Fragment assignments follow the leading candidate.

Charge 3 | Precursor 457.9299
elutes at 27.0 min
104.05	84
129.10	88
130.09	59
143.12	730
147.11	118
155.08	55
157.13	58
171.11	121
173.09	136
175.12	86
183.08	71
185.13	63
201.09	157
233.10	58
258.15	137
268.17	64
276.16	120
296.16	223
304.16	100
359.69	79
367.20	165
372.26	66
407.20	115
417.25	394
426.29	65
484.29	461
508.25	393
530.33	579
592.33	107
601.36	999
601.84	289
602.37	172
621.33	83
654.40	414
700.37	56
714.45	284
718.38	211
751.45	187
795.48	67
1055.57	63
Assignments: 104.05 immonium M, 129.10 y1-H2O+, 130.09 y1-NH3+, 143.12 a2+, 147.11 y1+, 171.11 b2+, 258.15 y2-H2O+, 276.16 y2+, 359.69 y6++, 407.20 y3+, 426.29 b4+, 484.29 VRID internal, 508.25 y4+, 592.33 y10-H2O++, 621.33 y5+, 654.40 b6+, 700.37 y6-H2O+, 718.38 y6+, 751.45 b7+
Top candidate: GIVRIDPLTMEK
Confidence: almost certain, 99%
Molecular formula: C60H106N16O18S | Bond coverage: 8 of 11 | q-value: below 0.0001 | Source protein: CDC48 cell division cycle protein family member (MMP0176, Q6M0U2) | Protein's organism: Methanococcus maripaludis

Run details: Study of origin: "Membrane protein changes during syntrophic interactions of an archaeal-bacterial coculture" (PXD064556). The study's record names Nitratidesulfovibrio vulgaris str. Hildenborough and Methanococcus maripaludis S2. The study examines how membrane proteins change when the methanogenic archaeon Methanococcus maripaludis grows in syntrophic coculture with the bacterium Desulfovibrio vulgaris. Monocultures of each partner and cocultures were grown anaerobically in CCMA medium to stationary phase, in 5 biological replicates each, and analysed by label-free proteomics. Experimental condition: material: whole cells; medium: CCMA medium, anaerobic, 37 °C; time: stationary phase. The digesting enzyme was trypsin. Instrument: Orbitrap Exploris 480; fragmentation: HCD.